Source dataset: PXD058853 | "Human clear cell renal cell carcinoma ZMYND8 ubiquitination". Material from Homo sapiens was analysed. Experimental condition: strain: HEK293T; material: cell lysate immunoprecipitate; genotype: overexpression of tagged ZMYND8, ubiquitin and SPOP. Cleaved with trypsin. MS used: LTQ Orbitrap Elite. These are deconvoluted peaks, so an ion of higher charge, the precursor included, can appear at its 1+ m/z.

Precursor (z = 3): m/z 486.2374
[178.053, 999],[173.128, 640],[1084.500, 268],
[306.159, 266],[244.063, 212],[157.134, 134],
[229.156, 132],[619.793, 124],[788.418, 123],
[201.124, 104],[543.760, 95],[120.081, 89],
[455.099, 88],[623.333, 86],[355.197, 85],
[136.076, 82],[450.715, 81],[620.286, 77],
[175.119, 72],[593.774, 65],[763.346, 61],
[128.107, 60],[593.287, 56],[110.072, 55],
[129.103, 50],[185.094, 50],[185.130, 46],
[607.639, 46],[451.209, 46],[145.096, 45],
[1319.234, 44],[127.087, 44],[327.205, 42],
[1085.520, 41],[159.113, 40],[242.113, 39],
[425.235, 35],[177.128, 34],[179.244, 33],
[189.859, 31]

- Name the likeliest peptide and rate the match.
  TVATPSHGVWDMR
ID confidence: 0.99

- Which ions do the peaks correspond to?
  [(175.119, "y1+ +R"), (306.159, "y2+ +M"), (763.346, "y6+"), (450.715, "y7++ +H"), (1084.500, "y9+ +PS"), (593.287, "y10++ +T"), (201.124, "b2+ +TV"), (619.793, "y11-H2O++"), (620.286, "y11-NH3++"), (355.197, "b4-H2O+"), (173.128, "a2+"), (110.072, "imm. H")]